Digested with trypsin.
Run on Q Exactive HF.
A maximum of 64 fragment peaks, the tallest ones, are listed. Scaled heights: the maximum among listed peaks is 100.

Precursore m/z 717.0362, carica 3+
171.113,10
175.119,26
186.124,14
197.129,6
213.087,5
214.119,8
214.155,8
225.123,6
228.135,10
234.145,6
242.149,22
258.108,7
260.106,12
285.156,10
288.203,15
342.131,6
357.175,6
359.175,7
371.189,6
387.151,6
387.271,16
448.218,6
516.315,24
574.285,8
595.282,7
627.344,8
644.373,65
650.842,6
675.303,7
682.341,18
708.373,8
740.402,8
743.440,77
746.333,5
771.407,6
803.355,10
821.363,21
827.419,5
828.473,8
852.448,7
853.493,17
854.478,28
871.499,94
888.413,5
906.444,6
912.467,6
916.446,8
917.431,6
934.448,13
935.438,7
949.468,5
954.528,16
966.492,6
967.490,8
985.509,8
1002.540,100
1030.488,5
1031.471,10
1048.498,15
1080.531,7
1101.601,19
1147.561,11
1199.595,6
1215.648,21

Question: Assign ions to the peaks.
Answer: y1 +R = 175.12; y2 +L = 288.20; y3 +V = 387.27; y4 +E = 516.32; y5 +Q = 644.37; y6 +V = 743.44; y7 +Q = 871.50; y8 +M = 1002.54; y9 +V = 1101.60; y10 +N = 1215.65; b2 +LQ = 242.15; b3 +E = 371.19; b7 = 821.36; b8 +I = 934.45; b9 +N = 1048.50; b10 +V = 1147.56; y5-NH3 = 627.34; y7-H2O = 853.49; y7-NH3 = 854.48; y8-NH3 = 985.51; b2-NH3 = 225.12; b6-H2O = 746.33; b7-H2O = 803.36; b8-H2O = 916.45; b8-NH3 = 917.43; b9-H2O = 1030.49; b9-NH3 = 1031.47; a2 = 214.16; GI internal = 171.11; NV-CO internal = 186.12; NV internal = 214.12; IN internal = 228.14; QE internal = 258.11; MQ internal = 260.11; GIN internal = 285.16; VQE internal = 357.18; VMQ internal = 359.18; QEE internal = 387.15; YGIN internal = 448.22

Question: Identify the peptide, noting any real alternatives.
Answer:
  LQEETYGINVMQVQEVLR - 99%

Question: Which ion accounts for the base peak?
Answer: The peak at m/z 1002.540 is y8: the last 8 residues (MQVQEVLR), charge 1+.

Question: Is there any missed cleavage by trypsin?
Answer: Zero missed sites.